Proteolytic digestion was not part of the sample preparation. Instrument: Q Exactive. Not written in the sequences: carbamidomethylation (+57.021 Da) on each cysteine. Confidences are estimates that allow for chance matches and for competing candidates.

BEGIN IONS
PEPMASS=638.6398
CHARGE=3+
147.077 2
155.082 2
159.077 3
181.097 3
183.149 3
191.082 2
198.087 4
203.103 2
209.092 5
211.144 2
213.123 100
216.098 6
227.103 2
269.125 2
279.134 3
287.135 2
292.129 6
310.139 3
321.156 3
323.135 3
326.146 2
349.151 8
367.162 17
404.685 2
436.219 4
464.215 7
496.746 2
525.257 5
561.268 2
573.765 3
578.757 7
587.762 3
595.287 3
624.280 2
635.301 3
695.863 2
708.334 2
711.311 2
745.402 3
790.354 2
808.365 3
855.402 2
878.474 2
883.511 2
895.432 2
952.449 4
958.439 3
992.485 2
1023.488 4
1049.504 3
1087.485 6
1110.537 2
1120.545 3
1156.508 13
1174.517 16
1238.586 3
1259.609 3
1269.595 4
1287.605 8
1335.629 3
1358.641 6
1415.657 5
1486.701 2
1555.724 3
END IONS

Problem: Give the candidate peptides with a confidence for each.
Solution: (pyro)-QPTGPPPYHESLAGASQPP
How sure: 0.99
Not ruled out: none close

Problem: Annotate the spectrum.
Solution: 213.123 y2, 209.092 b2, 310.139 b3, 367.162 b4, 464.215 b5, 561.268 b6, 958.439 b9, 1087.485 b10, 1174.517 b11, 587.762 b11 2+, 1287.605 b12, 1358.641 b13, 1415.657 b14, 708.334 b14 2+, 1486.701 b15, 1238.586 y12-H2O, 1335.629 y13-H2O, 191.082 b2-H2O, 292.129 b3-H2O, 349.151 b4-H2O, 1156.508 b11-H2O, 578.757 b11-H2O 2+, 1269.595 b12-H2O, 635.301 b12-H2O 2+, 1555.724 b16-H2O, 181.097 a2, 436.219 a5, 1259.609 a12, 155.082 int(GP), 159.077 int(TG), 198.087 int(SQ-H2O), 216.098 int(SQ), 269.125 int(ASQ-H2O), 287.135 int(ASQ), 624.280 int(PPYHE), 711.311 int(PPYHES)

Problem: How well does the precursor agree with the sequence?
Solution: Taking 638.6391 as the calculated m/z, the error equals +1.1 ppm.

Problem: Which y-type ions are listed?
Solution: y2.